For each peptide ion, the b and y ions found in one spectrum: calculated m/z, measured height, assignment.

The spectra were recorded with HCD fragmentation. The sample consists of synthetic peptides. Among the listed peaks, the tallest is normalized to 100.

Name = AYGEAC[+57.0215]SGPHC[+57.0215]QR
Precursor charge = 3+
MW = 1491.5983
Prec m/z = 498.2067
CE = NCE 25
mass/charge & abundance & annotation \\
235.108 & 9 & b(2) \\
292.129 & 2 & b(3) \\
421.190 & 2 & y(7)^2 \\
463.208 & 2 & y(3) \\
501.206 & 5 & y(8)^2 \\
536.724 & 16 & y(9)^2 \\
601.245 & 6 & y(10)^2 \\
629.756 & 100 & y(11)^2 \\
697.320 & 2 & y(5) \\
711.288 & 6 & y(12)^2 \\
754.341 & 3 & y(6) \\
841.373 & 3 & y(7) \\

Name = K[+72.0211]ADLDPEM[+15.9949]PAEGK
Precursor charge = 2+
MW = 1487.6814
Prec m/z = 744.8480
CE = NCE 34
mass/charge & abundance & annotation \\
147.113 & 58 & y(1) \\
204.134 & 100 & y(2) \\
272.160 & 25 & b(2) \\
333.177 & 53 & y(3) \\
387.187 & 7 & b(3) \\
501.267 & 55 & y(5) \\
874.398 & 13 & y(8) \\
1217.535 & 15 & y(11) \\

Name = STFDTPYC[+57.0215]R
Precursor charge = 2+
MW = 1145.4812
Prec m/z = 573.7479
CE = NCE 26
mass/charge & abundance & annotation \\
175.119 & 5 & y(1) \\
189.087 & 28 & b(2) \\
298.136 & 4 & y(4)^2 \\
335.150 & 4 & y(2) \\
336.155 & 2 & b(3) \\
348.660 & 9 & y(5)^2 \\
451.182 & 10 & b(4) \\
479.708 & 10 & y(7)^2 \\
498.213 & 5 & y(3) \\
530.232 & 2 & y(8)^2 \\
552.230 & 12 & b(5) \\
595.266 & 100 & y(4) \\
696.313 & 53 & y(5) \\
811.340 & 60 & y(6) \\
812.346 & 17 & b(7) \\
958.409 & 58 & y(7) \\

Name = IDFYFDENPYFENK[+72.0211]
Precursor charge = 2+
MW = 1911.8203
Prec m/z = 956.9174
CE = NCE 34
mass/charge & abundance & annotation \\
229.118 & 99 & b(2) \\
376.187 & 67 & b(3) \\
462.219 & 36 & y(3) \\
539.250 & 9 & b(4) \\
609.288 & 53 & y(4) \\
772.351 & 12 & y(5) \\
869.404 & 100 & y(6) \\
983.447 & 18 & y(7) \\
1112.490 & 19 & y(8) \\
1227.516 & 25 & y(9) \\
1374.585 & 31 & y(10) \\
1537.648 & 7 & y(11) \\

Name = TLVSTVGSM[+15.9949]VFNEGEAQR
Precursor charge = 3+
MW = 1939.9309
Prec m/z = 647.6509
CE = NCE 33
mass/charge & abundance & annotation \\
175.119 & 100 & y(1) \\
215.139 & 36 & b(2) \\
303.178 & 5 & y(2) \\
314.207 & 10 & b(3) \\
374.215 & 7 & y(3) \\
560.279 & 18 & y(5) \\
689.321 & 10 & y(6) \\
803.364 & 19 & y(7) \\
950.433 & 13 & y(8) \\

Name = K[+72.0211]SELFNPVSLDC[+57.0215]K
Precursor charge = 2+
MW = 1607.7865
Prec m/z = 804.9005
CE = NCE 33
mass/charge & abundance & annotation \\
147.113 & 98 & y(1) \\
288.155 & 64 & b(2) \\
417.198 & 100 & b(3) \\
530.282 & 19 & b(4) \\
535.254 & 57 & y(4) \\
791.393 & 12 & b(6) \\

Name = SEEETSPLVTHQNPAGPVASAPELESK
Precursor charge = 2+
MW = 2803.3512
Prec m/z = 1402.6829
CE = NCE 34
mass/charge & abundance & annotation \\
147.113 & 4 & y(1) \\
217.082 & 10 & b(2) \\
234.145 & 17 & y(2) \\
346.124 & 6 & b(3) \\
363.187 & 9 & y(3) \\
475.167 & 7 & b(4) \\
476.271 & 23 & y(4) \\
663.247 & 6 & b(6) \\
702.367 & 100 & y(6) \\
773.404 & 27 & y(7) \\
860.436 & 27 & y(8) \\
931.473 & 23 & y(9) \\
1071.563 & 12 & y(21)^2 \\
1127.594 & 19 & y(11) \\
1184.616 & 20 & y(12) \\
1210.559 & 13 & b(11) \\
1255.653 & 7 & y(13) \\
1338.617 & 10 & b(12) \\
1352.706 & 36 & y(14) \\
1452.660 & 29 & b(13) \\
1466.749 & 11 & y(15) \\
1620.750 & 8 & b(15) \\
1677.771 & 13 & b(16) \\
1731.866 & 10 & y(17) \\
1832.914 & 8 & y(18) \\
1873.893 & 5 & b(18) \\
1944.930 & 6 & b(19) \\

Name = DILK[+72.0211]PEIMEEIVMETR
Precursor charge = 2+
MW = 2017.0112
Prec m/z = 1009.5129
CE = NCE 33
mass/charge & abundance & annotation \\
175.119 & 2 & y(1) \\
229.118 & 20 & b(2) \\
276.167 & 6 & y(2) \\
342.202 & 10 & b(3) \\
405.209 & 2 & y(3) \\
536.250 & 3 & y(4) \\
542.318 & 2 & b(4) \\
635.318 & 3 & y(5) \\
738.857 & 3 & y(12)^2 \\
748.402 & 5 & y(6) \\
838.915 & 2 & y(13)^2 \\
877.445 & 5 & y(7) \\
1006.487 & 5 & y(8) \\
1137.528 & 13 & y(9) \\
1250.612 & 9 & y(10) \\
1379.655 & 3 & y(11) \\
1476.707 & 100 & y(12) \\
1676.823 & 3 & y(13) \\
1789.907 & 1 & y(14) \\

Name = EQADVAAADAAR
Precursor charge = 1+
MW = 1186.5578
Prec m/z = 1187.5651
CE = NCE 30
mass/charge & abundance & annotation \\
258.108 & 4 & b(2) \\
317.193 & 17 & y(3) \\
329.146 & 6 & b(3) \\
444.173 & 15 & b(4) \\
503.257 & 10 & y(5) \\
543.241 & 15 & b(5) \\
614.278 & 11 & b(6) \\
645.331 & 10 & y(7) \\
744.400 & 100 & y(8) \\
859.427 & 7 & y(9) \\
871.379 & 6 & b(9) \\
942.416 & 6 & b(10) \\

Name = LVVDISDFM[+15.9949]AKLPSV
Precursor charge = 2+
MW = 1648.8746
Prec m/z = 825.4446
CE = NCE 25
mass/charge & abundance & annotation \\
205.118 & 3 & y(2) \\
213.160 & 27 & b(2) \\
302.171 & 100 & y(3) \\
312.228 & 7 & b(3) \\
415.255 & 11 & y(4) \\
427.255 & 19 & b(4) \\
540.339 & 10 & b(5) \\
543.350 & 7 & y(5) \\
612.321 & 1 & y(11)^2 \\
614.387 & 5 & y(6) \\
618.321 & 5 & b(11)^2 \\
627.371 & 3 & b(6) \\
674.863 & 3 & b(12)^2 \\
719.368 & 6 & y(13)^2 \\
723.389 & 3 & b(13)^2 \\
742.398 & 2 & b(7) \\
761.423 & 4 & y(7) \\
766.905 & 2 & b(14)^2 \\
889.467 & 2 & b(8) \\
908.491 & 5 & y(8) \\
1023.518 & 6 & y(9) \\
1036.502 & 3 & b(9) \\
1107.539 & 4 & b(10) \\
1110.550 & 20 & y(10) \\
1223.634 & 4 & y(11) \\
1235.634 & 7 & b(11) \\
1338.661 & 8 & y(12) \\
1348.718 & 41 & b(12) \\
1437.729 & 6 & y(13) \\

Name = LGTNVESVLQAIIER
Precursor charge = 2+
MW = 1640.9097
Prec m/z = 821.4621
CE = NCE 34
mass/charge & abundance & annotation \\
171.113 & 7 & b(2) \\
175.119 & 22 & y(1) \\
272.160 & 6 & b(3) \\
304.162 & 9 & y(2) \\
386.203 & 11 & b(4) \\
417.246 & 18 & y(3) \\
485.272 & 9 & b(5) \\
530.330 & 10 & y(4) \\
601.367 & 18 & y(5) \\
614.314 & 2 & b(6) \\
701.346 & 2 & b(7) \\
729.425 & 24 & y(6) \\
842.509 & 50 & y(7) \\
941.578 & 20 & y(8) \\
1028.610 & 67 & y(9) \\
1157.652 & 100 & y(10) \\
1256.721 & 21 & y(11) \\
1370.764 & 8 & y(12) \\
1471.812 & 2 & y(13) \\
1528.833 & 2 & y(14) \\

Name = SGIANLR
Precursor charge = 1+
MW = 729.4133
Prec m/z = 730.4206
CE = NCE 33
mass/charge & abundance & annotation \\
175.119 & 100 & y(1) \\
258.145 & 44 & b(3) \\
288.203 & 14 & y(2) \\
329.182 & 25 & b(4) \\
402.246 & 10 & y(3) \\
443.225 & 35 & b(5) \\
473.283 & 8 & y(4) \\
556.309 & 27 & b(6) \\

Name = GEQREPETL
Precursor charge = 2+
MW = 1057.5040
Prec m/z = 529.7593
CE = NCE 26
mass/charge & abundance & annotation \\
132.102 & 23 & y(1) \\
187.071 & 14 & b(2) \\
233.150 & 65 & y(2) \\
300.640 & 2 & b(5)^2 \\
315.130 & 2 & b(3) \\
349.167 & 4 & b(6)^2 \\
413.688 & 11 & b(7)^2 \\
436.727 & 3 & y(7)^2 \\
459.245 & 18 & y(4) \\
464.212 & 53 & b(8)^2 \\
471.231 & 9 & b(4) \\
588.288 & 2 & y(5) \\
600.274 & 43 & b(5) \\
697.326 & 5 & b(6) \\
744.389 & 9 & y(6) \\
826.369 & 100 & b(7) \\
872.447 & 19 & y(7) \\
927.417 & 37 & b(8) \\

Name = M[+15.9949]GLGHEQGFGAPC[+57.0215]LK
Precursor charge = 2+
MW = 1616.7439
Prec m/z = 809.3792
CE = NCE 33
mass/charge & abundance & annotation \\
147.113 & 44 & y(1) \\
205.064 & 25 & b(2) \\
260.197 & 57 & y(2) \\
318.148 & 26 & b(3) \\
375.170 & 6 & b(4) \\
512.229 & 29 & b(5) \\
515.724 & 16 & b(10)^2 \\
551.243 & 16 & b(11)^2 \\
599.769 & 4 & b(12)^2 \\
641.271 & 29 & b(6) \\
645.339 & 22 & y(6) \\
650.809 & 45 & y(12)^2 \\
735.862 & 15 & y(14)^2 \\
826.351 & 7 & b(8) \\
849.429 & 19 & y(8) \\
973.420 & 18 & b(9) \\
1030.441 & 17 & b(10) \\
1101.478 & 100 & b(11) \\
1300.610 & 27 & y(12) \\